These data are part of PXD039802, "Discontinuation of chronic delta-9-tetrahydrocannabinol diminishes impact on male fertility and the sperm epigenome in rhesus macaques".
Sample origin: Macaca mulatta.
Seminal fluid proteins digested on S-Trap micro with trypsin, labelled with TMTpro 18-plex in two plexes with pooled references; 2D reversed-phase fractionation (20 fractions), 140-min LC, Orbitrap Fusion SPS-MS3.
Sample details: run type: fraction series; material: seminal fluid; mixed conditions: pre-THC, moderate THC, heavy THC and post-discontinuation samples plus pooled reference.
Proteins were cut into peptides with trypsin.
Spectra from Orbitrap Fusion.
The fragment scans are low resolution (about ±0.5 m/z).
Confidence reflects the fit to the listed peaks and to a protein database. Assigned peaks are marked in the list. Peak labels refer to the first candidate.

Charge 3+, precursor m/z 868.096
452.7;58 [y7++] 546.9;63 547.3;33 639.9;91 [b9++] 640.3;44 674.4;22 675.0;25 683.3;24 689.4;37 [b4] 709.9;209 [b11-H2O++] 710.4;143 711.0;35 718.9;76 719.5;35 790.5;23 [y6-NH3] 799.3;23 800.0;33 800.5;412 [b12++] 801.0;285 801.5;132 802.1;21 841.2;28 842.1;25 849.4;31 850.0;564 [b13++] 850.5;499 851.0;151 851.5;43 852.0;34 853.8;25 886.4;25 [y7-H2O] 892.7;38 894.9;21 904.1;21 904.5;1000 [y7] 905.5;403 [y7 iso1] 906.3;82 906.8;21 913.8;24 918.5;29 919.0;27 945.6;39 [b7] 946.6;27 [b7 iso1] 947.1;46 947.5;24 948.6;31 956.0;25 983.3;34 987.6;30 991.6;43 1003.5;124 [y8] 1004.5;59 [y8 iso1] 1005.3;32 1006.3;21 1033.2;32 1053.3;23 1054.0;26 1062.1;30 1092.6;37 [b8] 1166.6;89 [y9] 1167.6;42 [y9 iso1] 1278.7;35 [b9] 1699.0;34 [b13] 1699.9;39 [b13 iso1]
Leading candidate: (+304.21)-DGLVGAQFWSAYVPC(+57.02)QTQDR
Reliability: 90%
Other candidates: n/a
Bonds covered: 7 of 19 | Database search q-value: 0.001 | From protein: Dipeptidase (EGK_12917, A0A8J8XBJ6) | Protein positions: 128-147 | Species: Macaca mulatta | Neutral mass: 2601.266 Da